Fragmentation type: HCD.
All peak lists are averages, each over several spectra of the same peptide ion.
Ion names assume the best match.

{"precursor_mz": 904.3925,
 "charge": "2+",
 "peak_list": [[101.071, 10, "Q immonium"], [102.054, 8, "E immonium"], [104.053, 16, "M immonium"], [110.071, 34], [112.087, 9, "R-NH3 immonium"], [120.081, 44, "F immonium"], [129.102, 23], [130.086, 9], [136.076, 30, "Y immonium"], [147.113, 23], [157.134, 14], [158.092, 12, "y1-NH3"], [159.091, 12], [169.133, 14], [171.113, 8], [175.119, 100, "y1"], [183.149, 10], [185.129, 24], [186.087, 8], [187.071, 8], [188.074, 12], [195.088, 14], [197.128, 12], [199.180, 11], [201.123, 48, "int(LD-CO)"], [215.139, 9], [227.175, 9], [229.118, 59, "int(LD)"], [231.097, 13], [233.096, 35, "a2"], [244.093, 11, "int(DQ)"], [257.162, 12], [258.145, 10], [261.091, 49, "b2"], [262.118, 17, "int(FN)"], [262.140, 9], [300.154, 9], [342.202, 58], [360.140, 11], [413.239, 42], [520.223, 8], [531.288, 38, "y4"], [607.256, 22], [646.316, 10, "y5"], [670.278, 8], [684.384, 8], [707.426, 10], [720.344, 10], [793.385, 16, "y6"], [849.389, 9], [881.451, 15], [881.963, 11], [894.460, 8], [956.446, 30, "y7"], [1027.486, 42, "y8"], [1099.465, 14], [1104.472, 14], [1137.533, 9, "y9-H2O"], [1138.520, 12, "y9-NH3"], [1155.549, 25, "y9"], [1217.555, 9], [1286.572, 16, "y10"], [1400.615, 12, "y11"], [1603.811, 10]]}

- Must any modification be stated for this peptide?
  No, nothing to report.

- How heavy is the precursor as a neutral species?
  1806.770 Da. Working: subtract the proton mass 1.00728 from the m/z, then multiply by 2.

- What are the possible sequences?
  MEFNMQAYFDQLDR
Certainty: 0.99

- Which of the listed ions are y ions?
  y1, y4, y5, y6, y7, y8, y9, y10 and y11.

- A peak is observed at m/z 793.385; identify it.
  You are looking at y6 at m/z 793.385, which corresponds to the last 6 residues (FDQLDR), charge 1+.

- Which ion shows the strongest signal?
  What appears at m/z 175.119 is y1, namely the last residue (R), charge 1+.